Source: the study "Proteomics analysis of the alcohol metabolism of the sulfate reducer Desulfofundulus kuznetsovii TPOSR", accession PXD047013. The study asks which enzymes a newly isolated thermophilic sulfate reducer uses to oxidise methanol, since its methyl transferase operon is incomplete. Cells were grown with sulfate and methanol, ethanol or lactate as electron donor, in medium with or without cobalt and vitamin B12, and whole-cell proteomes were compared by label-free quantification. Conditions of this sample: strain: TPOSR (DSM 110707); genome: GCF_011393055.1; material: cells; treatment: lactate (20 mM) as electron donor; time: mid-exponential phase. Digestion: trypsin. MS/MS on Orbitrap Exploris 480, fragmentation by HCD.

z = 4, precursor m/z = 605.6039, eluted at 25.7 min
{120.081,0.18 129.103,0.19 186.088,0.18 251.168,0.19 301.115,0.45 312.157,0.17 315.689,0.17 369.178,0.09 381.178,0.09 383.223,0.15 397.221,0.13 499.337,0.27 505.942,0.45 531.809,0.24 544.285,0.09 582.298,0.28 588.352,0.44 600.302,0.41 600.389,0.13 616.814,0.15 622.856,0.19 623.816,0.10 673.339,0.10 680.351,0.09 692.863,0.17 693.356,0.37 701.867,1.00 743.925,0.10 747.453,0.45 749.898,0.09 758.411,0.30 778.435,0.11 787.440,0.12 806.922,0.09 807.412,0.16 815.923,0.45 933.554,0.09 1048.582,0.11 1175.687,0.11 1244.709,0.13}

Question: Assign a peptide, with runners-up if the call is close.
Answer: NKKGDHIIGVIPVDSVFTPVRK - 99%

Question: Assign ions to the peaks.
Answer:
| m/z | ion |
|---|---|
| 120.08 | immonium F |
| 129.10 | y1-H2O |
| 312.16 | int. PVD |
| 383.22 | y10+++ |
| 397.22 | b7++ |
| 499.34 | y4 |
| 531.81 | b10++ |
| 588.35 | b11++ |
| 600.39 | y5 |
| 622.86 | y11++ |
| 680.35 | b6 |
| 743.93 | b14++ |
| 747.45 | y6 |
| 778.44 | b15-H2O++ |
| 787.44 | b15++ |
| 933.55 | y8 |
| 1048.58 | y9 |
| 1175.69 | b11 |
| 1244.71 | y11 |